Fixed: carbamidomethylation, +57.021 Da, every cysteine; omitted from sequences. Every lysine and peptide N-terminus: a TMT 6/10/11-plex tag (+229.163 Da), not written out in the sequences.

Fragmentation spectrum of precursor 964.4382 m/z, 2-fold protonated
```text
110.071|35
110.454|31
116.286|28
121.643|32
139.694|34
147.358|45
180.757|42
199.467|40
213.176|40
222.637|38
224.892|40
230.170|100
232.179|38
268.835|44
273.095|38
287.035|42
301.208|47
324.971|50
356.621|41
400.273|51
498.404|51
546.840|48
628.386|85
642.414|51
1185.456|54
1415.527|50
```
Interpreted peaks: 230.17 -> whole tag; 301.21 -> b1; 400.27 -> b2; 628.39 -> b4; 1185.46 -> y9; 1415.53 -> y11
Assignment: AVLDDCSCCLVCAR
Match probability: 0.90
PTMs: only the fixed ones
Monoisotopic mass: 1926.8623 Da
Precursor mass error: -0.2 ppm
Protein's organism: Felis catus
Order taken from the database: C6-R14

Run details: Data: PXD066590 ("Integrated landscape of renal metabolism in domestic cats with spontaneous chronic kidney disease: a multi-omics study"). Taxon: Felis catus. Sample conditions: material: kidney cortex. The enzyme used for digestion was trypsin. MS instrument: Orbitrap Fusion Lumos.